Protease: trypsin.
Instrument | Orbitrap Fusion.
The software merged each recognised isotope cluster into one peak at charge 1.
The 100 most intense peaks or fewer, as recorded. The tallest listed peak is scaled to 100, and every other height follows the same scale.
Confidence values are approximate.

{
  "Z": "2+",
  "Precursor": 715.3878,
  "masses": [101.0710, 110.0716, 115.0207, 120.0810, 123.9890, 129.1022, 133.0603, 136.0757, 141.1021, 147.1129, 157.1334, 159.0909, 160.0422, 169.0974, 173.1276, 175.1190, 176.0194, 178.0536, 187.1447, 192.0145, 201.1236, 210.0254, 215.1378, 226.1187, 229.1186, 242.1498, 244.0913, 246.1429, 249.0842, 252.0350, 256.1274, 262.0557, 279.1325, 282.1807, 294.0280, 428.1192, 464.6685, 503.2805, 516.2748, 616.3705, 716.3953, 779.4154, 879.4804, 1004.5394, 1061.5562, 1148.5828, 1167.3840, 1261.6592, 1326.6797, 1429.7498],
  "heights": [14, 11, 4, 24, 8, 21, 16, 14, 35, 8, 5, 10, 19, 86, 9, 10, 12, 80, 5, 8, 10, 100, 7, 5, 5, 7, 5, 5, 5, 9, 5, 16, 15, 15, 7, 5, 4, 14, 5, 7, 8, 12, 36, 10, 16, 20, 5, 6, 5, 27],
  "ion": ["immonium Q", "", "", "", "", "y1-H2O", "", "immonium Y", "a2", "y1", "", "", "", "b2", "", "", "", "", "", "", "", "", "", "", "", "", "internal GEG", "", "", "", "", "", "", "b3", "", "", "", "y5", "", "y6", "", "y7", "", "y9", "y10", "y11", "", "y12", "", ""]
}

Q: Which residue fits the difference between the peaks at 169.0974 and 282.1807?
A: The peaks are 113.0833 apart, matching leucine or isoleucine (L/I) with residue mass 113.0841.

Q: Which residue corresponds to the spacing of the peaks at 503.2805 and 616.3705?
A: The difference is 113.0900, which corresponds to leucine or isoleucine (L/I), residue mass 113.0841.

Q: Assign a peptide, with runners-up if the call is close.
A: PALSGPQYLGEGLK
Chance of being right: 0.99
Competing matches: nothing close

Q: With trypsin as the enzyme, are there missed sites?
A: None were missed.